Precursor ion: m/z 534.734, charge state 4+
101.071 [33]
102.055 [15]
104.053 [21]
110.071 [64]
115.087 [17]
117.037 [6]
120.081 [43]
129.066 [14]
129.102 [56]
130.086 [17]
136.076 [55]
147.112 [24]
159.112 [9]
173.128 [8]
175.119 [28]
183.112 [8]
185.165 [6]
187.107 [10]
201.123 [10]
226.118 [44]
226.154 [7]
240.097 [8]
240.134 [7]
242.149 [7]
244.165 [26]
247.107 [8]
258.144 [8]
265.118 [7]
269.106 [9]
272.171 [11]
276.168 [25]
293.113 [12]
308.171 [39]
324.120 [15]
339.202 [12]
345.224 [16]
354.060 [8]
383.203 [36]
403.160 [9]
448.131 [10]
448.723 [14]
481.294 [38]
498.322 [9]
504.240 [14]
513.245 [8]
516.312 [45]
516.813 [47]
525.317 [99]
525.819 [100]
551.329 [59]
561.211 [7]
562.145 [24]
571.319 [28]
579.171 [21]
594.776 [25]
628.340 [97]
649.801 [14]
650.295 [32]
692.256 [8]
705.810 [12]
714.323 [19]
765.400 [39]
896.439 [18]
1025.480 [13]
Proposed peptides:
* MC[+119.0041]PQLQQYEMHGPEGLR (good)
Protein: Alpha-2-macroglobulin (A2M, P01023)
Protein positions: 688-704
Organism: Homo sapiens
Ion assignments: 628.34 y6; 110.07 Imm-H; 136.08 Imm-Y; 765.40 y7; 383.20 y7++; 101.07 Imm-Q; 650.30 y11-NH3++; 175.12 y1; 571.32 y5; 594.78 y10++; 562.15 b4-NH3; 104.05 Imm-M; 579.17 b4; 714.32 y12-NH3++; 896.44 y8; 345.22 y3; 102.06 Imm-E; 448.72 y8++; 504.24 y9-H2O++; 649.80 y11-H2O++; 1025.48 y9; 339.20 internal-PQL; 448.13 internal-C[+119.0041]PQ; 692.26 b5; 513.25 y9++; 354.06 b2; 561.21 internal-C[+119.0041]PQL

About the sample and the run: Species in the dataset: Homo sapiens and Mycobacterium tuberculosis H37Rv. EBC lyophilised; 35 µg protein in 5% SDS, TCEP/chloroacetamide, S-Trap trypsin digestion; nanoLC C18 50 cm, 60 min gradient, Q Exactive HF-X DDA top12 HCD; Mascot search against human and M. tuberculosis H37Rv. Conditions of this sample: material: exhaled breath condensate; extract: total protein, trypsin digest. Enzyme: trypsin. Recorded on Q Exactive HF-X.